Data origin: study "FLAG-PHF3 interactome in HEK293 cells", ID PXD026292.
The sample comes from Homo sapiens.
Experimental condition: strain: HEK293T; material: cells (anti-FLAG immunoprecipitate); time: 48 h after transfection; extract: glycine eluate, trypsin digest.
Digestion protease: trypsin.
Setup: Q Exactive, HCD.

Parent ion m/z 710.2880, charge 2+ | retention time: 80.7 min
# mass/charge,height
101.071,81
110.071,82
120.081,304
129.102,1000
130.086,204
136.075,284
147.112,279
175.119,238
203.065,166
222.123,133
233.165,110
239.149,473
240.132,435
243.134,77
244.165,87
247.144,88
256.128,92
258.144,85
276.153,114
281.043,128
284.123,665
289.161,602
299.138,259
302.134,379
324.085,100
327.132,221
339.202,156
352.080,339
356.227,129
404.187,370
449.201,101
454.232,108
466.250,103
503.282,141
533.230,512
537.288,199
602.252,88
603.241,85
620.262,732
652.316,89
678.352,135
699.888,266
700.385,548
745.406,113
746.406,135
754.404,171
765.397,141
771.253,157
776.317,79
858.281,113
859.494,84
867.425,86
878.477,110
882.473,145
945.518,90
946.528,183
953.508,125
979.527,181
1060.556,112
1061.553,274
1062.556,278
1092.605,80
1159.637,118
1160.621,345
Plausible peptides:
* DSVFLSC[+47.9847]SEDNR - high
Chemical formula: C55H86N16O26S
Calculated mass: 1418.5620 Da
Bonds covered: 10 of 11
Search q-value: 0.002
Protein match: Methylosome protein WDR77 (WDR77, Q9BQA1)
Residues: 180-191
Order taken from the database: D1-S2
Fragment annotation: {"F immonium": 120.081, "y1": 175.119, "b2": 203.065, "b3-H2O": 284.123, "y2": 289.161, "b3": 302.134, "y3": 404.187, "b4": 449.201, "y4": 533.230, "y5-H2O": 602.252, "y5-NH3": 603.241, "y5": 620.262, "y6": 771.253, "y7": 858.281}